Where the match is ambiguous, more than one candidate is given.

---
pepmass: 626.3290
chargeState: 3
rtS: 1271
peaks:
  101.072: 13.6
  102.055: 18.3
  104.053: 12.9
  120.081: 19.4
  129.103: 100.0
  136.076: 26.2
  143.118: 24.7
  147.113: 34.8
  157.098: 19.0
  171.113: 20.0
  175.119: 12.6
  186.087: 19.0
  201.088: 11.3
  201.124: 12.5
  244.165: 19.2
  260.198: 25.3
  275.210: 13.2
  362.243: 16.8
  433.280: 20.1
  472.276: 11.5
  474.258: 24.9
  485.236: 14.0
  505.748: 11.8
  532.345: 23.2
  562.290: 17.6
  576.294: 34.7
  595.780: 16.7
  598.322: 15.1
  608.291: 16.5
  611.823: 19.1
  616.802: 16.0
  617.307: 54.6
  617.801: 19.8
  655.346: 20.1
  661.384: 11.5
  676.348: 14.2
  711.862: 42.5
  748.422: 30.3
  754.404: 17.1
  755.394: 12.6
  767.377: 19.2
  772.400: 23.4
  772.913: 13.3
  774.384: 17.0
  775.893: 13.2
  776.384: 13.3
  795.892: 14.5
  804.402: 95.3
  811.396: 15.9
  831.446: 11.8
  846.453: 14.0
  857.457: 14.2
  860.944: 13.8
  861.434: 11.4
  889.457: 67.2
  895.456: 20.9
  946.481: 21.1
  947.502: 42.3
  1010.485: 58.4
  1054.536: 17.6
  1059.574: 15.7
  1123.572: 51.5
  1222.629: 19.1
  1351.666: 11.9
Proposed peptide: VGIGQAEVIDM(ox)SEVASKK
Confidence: near certain
Alternatives: none
Molecular formula: C79H137N21O29S
Share of listed intensity explained: 66%
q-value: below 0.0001
Protein: inorganic diphosphatase (ppaC, Q6M0Q0)
Protein's organism: Methanococcus maripaludis
Neutral mass: 1875.965 Da
Annotated peaks: 101.072: Imm-Q | 102.055: Imm-E | 104.053: Imm-M | 129.103: a(2) | 143.118: int(GI-CO) | 147.113: y(1) | 157.098: b(2) | 171.113: int(GI) | 186.087: int(GQ) | 201.088: int(AE) | 275.210: y(2) | 362.243: y(3) | 433.280: y(4) | 505.748: y(9)++ | 532.345: y(5) | 562.290: y(10)++ | 611.823: y(11)++ | 655.346: b(7) | 661.384: y(6) | 676.348: y(12)++ | 711.862: y(13)++ | 748.422: y(7) | 754.404: b(8) | 767.377: y(14)-NH3++ | 772.400: y(15)-CH4SO++ | 775.893: y(14)++ | 795.892: y(15)-NH3++ | 804.402: y(15)++ | 857.457: y(17)-CH4SO++ | 860.944: y(16)++ | 889.457: y(17)++ | 895.456: y(8) | 946.481: y(9)-CH4SO | 1010.485: y(9) | 1059.574: y(10)-CH4SO | 1123.572: y(10) | 1222.629: y(11) | 1351.666: y(12)

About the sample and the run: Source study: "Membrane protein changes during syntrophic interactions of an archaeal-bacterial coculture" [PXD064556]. The study covers Nitratidesulfovibrio vulgaris str. Hildenborough and Methanococcus maripaludis S2. Sample details: treatment: monoculture; material: whole cells; medium: CCMA medium, anaerobic, 37 °C; time: stationary phase. Protein digestion was performed with trypsin. Data were collected with HCD fragmentation on Orbitrap Exploris 480.